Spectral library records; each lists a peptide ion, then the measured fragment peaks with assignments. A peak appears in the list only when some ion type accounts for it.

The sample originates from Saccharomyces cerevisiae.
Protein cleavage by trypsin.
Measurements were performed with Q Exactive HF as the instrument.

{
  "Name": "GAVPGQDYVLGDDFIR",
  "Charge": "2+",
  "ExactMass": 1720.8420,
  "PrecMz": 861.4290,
  "peaks": [[120.081, 16, "immonium F"], [136.076, 22, "immonium Y"], [175.119, 52, "y(1)"], [228.135, 11, "b(3)"], [254.150, 12, "VPG internal"], [283.140, 53, "PGQ internal"], [301.114, 13, "GQD internal"], [398.167, 59, "PGQD internal"], [407.155, 12, "QDY internal"], [435.271, 57, "y(3)"], [550.299, 49, "y(4)"], [561.231, 18, "PGQDY internal"], [722.346, 66, "y(6)"], [835.430, 100, "y(7)"], [934.498, 45, "y(8)"], [1097.561, 58, "y(9)"], [1212.591, 40, "y(10)"], [1397.667, 27, "y(12)"], [1494.720, 18, "y(13)"], [1495.724, 19, "y(13) isotope"]]
}
Estimated probability: 0.99

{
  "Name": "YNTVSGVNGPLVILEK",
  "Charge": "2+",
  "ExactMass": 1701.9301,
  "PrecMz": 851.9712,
  "peaks": [[129.102, 29, "y(1)-18"], [136.076, 100, "immonium Y"], [147.113, 11, "y(1)"], [226.119, 6, "VSG-18 internal"], [244.129, 11, "VSG internal"], [258.145, 7, "y(2)-18"], [261.087, 6, "b(2)-17"], [268.166, 12, "GPL internal"], [276.155, 12, "y(2)"], [278.113, 37, "b(2)"], [310.212, 5, "PLV internal"], [361.151, 40, "b(3)-18"], [379.162, 16, "b(3)"], [389.240, 7, "y(3)"], [502.323, 13, "y(4)"], [811.526, 6, "y(7)"], [982.591, 4, "y(9)"], [1225.713, 3, "y(12)"]]
}
Estimated probability: 0.99